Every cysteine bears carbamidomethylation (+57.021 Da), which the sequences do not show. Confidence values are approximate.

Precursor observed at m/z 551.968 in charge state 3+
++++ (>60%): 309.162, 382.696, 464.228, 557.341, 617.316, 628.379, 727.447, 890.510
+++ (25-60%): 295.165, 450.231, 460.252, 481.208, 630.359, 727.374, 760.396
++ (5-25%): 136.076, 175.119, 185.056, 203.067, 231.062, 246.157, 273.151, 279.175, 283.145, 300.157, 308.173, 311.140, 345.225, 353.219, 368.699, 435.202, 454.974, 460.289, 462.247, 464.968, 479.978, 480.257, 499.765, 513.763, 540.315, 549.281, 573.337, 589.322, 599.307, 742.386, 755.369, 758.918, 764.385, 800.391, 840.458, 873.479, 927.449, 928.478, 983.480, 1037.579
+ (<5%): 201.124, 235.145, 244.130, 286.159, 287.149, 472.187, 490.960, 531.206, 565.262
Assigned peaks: immonium Y at 136.076; y1 at 175.119; y5^2 at 279.175; internal FY-CO at 283.145; b5-H2O^2 at 300.157; b2 at 308.173; b5^2 at 309.162; internal FY at 311.140; b6^2 at 382.696; y4 at 460.289; b4-H2O at 462.247; b7^2 at 464.228; b4 at 480.257; b8^2 at 513.763; y5-NH3 at 540.315; b9^2 at 549.281; y5 at 557.341; a5 at 589.322; b5-H2O at 599.307; b5 at 617.316; y6 at 628.379; y7 at 727.447; y13^2 at 758.918; b6 at 764.385; y8-NH3 at 873.479; y8 at 890.510; b7 at 927.449; y9 at 1037.579
Best candidate: HK(ac)ATHFYVAPTALR (confidence 0.98)
Modifications: acetylation on K2 | Theoretical neutral mass: 1652.8787 Da | Share of listed intensity explained: 61% | Cleavages seen: 10 of 13 | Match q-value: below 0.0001 | Observed mass: 1652.882 Da | Order taken from the database: A3-T4, T11-L13

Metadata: The sample comes from Saccharomyces cerevisiae. Sample details: material: cells; medium: medium lacking leucine and uracil. Protease for the digest: trypsin. Which instrument and fragmentation? Orbitrap Eclipse and HCD.